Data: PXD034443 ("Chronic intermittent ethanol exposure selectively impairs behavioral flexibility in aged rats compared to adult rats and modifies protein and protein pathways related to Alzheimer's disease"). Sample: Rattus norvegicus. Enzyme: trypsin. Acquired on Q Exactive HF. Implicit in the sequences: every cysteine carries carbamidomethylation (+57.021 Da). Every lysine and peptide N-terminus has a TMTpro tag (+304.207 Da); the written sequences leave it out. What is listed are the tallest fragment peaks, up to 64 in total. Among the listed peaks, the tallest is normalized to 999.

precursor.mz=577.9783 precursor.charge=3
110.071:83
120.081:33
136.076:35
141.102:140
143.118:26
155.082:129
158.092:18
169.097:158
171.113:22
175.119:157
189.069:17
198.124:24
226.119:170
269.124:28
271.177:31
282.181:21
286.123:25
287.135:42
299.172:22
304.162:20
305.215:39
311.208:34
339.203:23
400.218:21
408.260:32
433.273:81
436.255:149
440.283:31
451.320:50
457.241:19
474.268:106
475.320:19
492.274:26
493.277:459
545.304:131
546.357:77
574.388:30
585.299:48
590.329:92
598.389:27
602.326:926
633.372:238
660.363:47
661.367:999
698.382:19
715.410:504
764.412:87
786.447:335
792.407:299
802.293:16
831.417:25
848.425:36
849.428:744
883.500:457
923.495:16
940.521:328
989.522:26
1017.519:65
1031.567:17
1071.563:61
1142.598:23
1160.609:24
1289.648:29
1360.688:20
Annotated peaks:
b4 661.367
y6 602.326
b6 849.428
y7 715.410
b2 493.277
y9 883.500
y8 786.447
y10 940.521
b5 792.407
a4 633.372
GPA internal 226.119
PA internal 169.097
y1 175.119
b1 436.255
PA-CO internal 141.102
y5 545.304
GP internal 155.082
y4 474.268
b3 590.329
a5 764.412
b8 1017.519
y11 1071.563
y6-NH3 585.299
y2-NH3 287.135
tag ion 305.215
a1 408.260
a8 989.522
LG-CO internal 143.118
MGP internal 286.123
b6-H2O 831.417
y12 1142.598
GPAL internal 339.203
LGAG internal 299.172
LG internal 171.113
PAL internal 282.181
y3-NH3 400.218
y2 304.162
y7-NH3 698.382
y4-NH3 457.241
y1-NH3 158.092
MG internal 189.069
y10-NH3 923.495
Sequence: MGPAMGPALGAGIER
Reliability: firm, 99%
Not ruled out: none found
Modifications: only the fixed ones; Elemental formula: C68[13C]7H127N19[15N]2O21S2; Bond coverage: 13 of 14; From protein: Heterogeneous nuclear ribonucleoprotein M (Hnrnpm, Q62826); Organism: Rattus norvegicus; Neutral mass: 1730.913 Da; Stretches of unproven order: G12-I13